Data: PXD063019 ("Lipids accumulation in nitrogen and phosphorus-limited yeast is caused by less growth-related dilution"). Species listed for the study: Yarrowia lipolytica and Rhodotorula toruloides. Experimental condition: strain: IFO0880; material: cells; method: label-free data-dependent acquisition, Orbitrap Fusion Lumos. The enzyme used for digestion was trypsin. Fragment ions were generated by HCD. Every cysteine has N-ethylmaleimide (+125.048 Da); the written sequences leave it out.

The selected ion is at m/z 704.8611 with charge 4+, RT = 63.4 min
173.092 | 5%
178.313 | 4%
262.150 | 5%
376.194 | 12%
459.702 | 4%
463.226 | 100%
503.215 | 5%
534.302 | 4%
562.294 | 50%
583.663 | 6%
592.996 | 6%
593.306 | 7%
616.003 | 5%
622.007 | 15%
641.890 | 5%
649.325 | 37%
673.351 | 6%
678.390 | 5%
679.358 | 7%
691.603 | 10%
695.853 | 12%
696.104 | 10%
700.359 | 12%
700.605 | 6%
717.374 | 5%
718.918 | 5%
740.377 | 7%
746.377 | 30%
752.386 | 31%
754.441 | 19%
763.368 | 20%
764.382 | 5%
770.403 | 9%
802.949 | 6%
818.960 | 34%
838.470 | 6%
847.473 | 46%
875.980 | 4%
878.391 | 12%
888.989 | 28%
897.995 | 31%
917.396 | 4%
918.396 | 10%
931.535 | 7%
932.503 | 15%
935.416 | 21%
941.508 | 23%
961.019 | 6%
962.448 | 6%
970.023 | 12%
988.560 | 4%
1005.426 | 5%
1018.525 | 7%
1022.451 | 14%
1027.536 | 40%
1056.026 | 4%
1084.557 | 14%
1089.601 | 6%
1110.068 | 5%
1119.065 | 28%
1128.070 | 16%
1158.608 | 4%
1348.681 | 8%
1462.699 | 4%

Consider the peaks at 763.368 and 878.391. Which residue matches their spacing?
The residue matching the gap of 115.023 is aspartate (D), residue mass 115.027.

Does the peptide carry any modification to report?
No modifications to list.

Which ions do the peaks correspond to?
y2 +SR 262.15, y3 +N 376.19, y4 +S 463.23, y5 +V 562.29, y6 +S 649.33, y7 +N 763.37, y8 +D 878.39, y9 +G 935.42, y10 +S 1022.45, y21 2+ 1056.03, b2 +AT 173.09, b6 593.31, b12 2+ 641.89, b14 2+ +PG 718.92, b15 2+ +A 754.44, b16 2+ +E 818.96, b17 2+ +G 847.47, b18 2+ +T 898.00, b19 2+ +S 941.51, b20 2+ +G 970.02, b21 2+ +D 1027.54, b22 2+ +N 1084.56, b23 2+ +S 1128.07, b23 3+ 752.39, y9-NH3 918.40, y9-NH3 2+ 459.70, y10-NH3 1005.43, y10-NH3 2+ 503.22, b17-H2O 2+ 838.47, b18-H2O 2+ 888.99, b19-H2O 2+ 932.50, b20-H2O 2+ 961.02, b21-H2O 2+ 1018.53, b23-H2O 2+ 1119.07, p-H2O 4+ 700.36, p-NH3 4+ 700.61

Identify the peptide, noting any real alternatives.
ATSPVHLPPLRLPGAEGTSGDNSVSNSR (firm, 99%)

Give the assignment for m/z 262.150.
That's y2 at m/z 262.150, in other words the last 2 residues (SR), charge 1+.

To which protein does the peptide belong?
BY PROTMAP: gi|342319048|gb|EGU11000.1| putative DNA-binding protein cre-1 [Rhodotorula glutinis ATCC 204091] (FGENESH: predicted gene_14.38, A0A0K3CPK2, Rhodotorula toruloides), residues 585 to 612.

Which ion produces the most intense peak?
At m/z 463.226: y4, corresponding to the last 4 residues (SNSR), charge 1+.

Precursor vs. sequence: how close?
The mass error is -2.1 ppm, as the calculated m/z is 704.8626.